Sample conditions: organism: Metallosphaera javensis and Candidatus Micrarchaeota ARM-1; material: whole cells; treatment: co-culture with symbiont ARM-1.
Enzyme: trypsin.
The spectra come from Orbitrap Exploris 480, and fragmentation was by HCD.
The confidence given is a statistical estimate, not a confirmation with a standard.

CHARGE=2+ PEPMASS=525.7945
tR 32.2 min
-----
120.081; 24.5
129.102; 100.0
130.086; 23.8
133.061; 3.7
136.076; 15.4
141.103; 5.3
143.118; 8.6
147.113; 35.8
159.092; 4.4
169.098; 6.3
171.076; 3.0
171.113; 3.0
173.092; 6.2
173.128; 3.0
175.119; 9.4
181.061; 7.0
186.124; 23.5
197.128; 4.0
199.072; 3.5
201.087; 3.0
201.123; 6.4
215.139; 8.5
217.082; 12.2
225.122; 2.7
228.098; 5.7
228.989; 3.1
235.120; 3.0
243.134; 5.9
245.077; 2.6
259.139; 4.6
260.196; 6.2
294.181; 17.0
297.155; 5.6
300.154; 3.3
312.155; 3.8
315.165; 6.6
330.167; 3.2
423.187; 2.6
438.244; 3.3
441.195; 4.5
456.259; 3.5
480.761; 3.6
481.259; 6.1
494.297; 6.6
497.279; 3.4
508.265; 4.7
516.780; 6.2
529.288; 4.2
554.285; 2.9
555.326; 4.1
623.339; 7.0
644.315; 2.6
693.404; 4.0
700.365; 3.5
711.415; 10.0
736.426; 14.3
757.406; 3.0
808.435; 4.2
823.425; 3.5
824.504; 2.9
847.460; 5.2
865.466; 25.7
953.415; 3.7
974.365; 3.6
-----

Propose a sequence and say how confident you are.
GKELESIFK (99%)

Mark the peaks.
120.081 -> Imm-F; 129.102 -> y1-18; 130.086 -> y1-17; 147.113 -> y1; 169.098 -> b2-17; 186.124 -> b2; 294.181 -> y2; 297.155 -> b3-18; 312.155 -> LES-18 internal; 315.165 -> b3; 330.167 -> LES internal; 494.297 -> y4; 497.279 -> y8(2+); 623.339 -> y5; 644.315 -> b6; 736.426 -> y6; 757.406 -> b7; 847.460 -> y7-18; 865.466 -> y7